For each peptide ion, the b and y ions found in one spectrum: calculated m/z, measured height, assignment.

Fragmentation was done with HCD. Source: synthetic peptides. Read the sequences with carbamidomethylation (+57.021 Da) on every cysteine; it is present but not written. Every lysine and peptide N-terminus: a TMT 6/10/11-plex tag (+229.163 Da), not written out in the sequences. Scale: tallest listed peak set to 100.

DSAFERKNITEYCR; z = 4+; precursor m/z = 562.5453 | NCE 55
175.119 89 y1
335.150 20 y2
345.197 100 b1
432.229 99 b2
468.243 5 b6^2
469.598 4 b8^3
498.213 34 y3
503.266 99 b3
627.255 10 y4
650.335 25 b4
728.303 15 y5
779.377 14 b5
935.478 4 b6
955.430 6 y7

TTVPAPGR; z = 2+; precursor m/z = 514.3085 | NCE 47
175.119 86 y1
232.140 2 y2
329.193 36 y3
331.218 31 b1
400.230 8 y4
432.266 86 b2
497.283 64 y5
531.334 100 b3
596.352 9 y6
628.387 11 b4
697.399 16 y7
699.424 25 b5

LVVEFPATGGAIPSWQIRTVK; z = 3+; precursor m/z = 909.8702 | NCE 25
442.323 17 b2
541.391 17 b3
670.434 33 b4
672.404 17 y9^2
817.502 50 b5
956.054 100 y16^2
1029.589 33 y17^2
1094.110 33 y18^2
1143.661 33 b9
1193.178 33 y20^2
1343.800 33 y9

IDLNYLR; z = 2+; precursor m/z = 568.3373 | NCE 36
175.119 77 y1
288.203 6 y2
343.254 16 b1
451.266 6 y3
458.281 66 b2
565.309 6 y4
571.365 25 b3
678.393 75 y5
685.408 100 b4
793.420 26 y6
848.472 53 b5
961.556 17 b6

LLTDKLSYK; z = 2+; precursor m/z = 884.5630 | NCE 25
343.254 18 b1
376.276 20 y1
456.338 12 b2
539.339 9 y2
548.860 100 y5^2
557.386 8 b3
626.371 13 y3
656.897 6 y7^2
672.413 44 b4
696.929 5 b8^2
713.440 12 y8^2
739.455 7 y4
1029.671 8 b5
1096.713 44 y5
1142.755 13 b6
1211.740 7 y6
1229.787 8 b7
1312.788 13 y7
1392.850 13 b8
1425.872 11 y8

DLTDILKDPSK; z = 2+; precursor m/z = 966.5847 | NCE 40
345.197 35 b1
376.276 23 y1
458.281 10 b2
463.308 8 y2
516.826 1 y5^2
559.329 7 b3
560.361 100 y3
573.368 2 y6^2
629.395 2 b7^2
629.910 6 y7^2
674.356 61 b4
686.908 15 b8^2
687.424 7 y8^2
787.440 16 b5
794.490 2 y10^2
900.524 8 b6
1032.645 3 y5
1145.729 2 y6
1257.782 3 b7
1258.813 3 y7
1372.809 11 b8
1373.840 5 y8

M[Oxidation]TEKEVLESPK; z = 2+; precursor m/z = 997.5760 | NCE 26
376.276 10 y1
377.206 9 b1
473.328 93 y2
560.361 100 y3
607.296 14 b3
689.403 19 y4
694.432 28 y8^2
758.953 10 y9^2
761.415 13 b9^2
802.487 22 y5
809.477 20 y10^2
1093.596 22 b5
1192.665 12 b6
1305.749 23 b7
1434.791 63 b8
1521.823 40 b9

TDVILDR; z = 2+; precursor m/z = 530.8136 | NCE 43
175.119 100 y1
290.146 5 y2
331.218 7 b1
403.230 5 y3
446.245 71 b2
516.314 6 y4
545.313 60 b3
615.382 33 y5
658.397 31 b4
730.409 6 y6
771.481 4 b5
886.508 11 b6

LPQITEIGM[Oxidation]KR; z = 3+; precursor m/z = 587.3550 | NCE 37
175.119 21 y1
266.692 15 y2^2
343.254 100 b1
425.263 13 y5^2
568.366 38 b3
596.850 2 y8^2
660.879 2 y9^2
681.450 15 b4
709.405 45 y10^2
736.434 2 y4
782.497 9 b5
793.473 4 b10^2
911.540 26 b6
1024.624 2 b7
1079.608 2 y7

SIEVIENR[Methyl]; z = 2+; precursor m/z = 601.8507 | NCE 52
189.135 50 y1
273.156 2 y4^2
303.178 30 y2
317.202 50 b1
430.286 30 b2
432.220 2 y3
545.304 2 y4
559.329 100 b3
644.373 3 y5
658.397 21 b4
771.481 2 b5
773.415 1 y6

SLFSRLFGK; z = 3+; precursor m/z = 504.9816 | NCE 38
290.686 6 y3^2
317.202 17 b1
376.276 27 y1
410.748 45 b5^2
425.279 6 y5^2
430.286 41 b2
433.297 100 y2
467.290 5 b6^2
468.795 6 y6^2
540.824 5 b7^2
542.329 14 y7^2
569.335 5 b8^2
577.355 46 b3
580.366 82 y3
598.871 17 y8^2
664.387 20 b4
693.450 37 y4
936.583 1 y6

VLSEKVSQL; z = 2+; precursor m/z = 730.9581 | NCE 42
260.160 2 y2
329.239 100 b1
347.193 2 y3
442.323 43 b2
508.331 42 b5^2
529.355 26 b3
557.865 21 b6^2
601.381 20 b7^2
658.397 37 b4
665.411 14 b8^2
803.519 15 y5
1015.655 2 b5
1019.593 19 y7
1132.677 19 y8

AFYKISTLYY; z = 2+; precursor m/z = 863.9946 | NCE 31
182.081 1 y1
301.207 8 b1
345.145 5 y2
448.276 7 b2
458.229 1 y3
541.344 16 b5^2
584.860 20 b6^2
611.339 5 b3
635.384 64 b7^2
691.926 100 b8^2
773.458 80 b9^2
968.597 6 b4
1081.681 4 b5
1116.650 6 y7
1168.713 3 b6
1269.761 4 b7
1279.714 6 y8
1382.845 4 b8
1426.782 8 y9

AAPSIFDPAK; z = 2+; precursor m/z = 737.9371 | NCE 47
301.207 100 b1
372.244 52 b2
376.276 44 y1
447.313 12 y2
469.297 4 b3
544.366 66 y3
556.329 19 b4
659.393 4 y4
669.413 5 b5
806.461 1 y5
816.482 2 b6
931.509 3 b7
1103.630 1 y8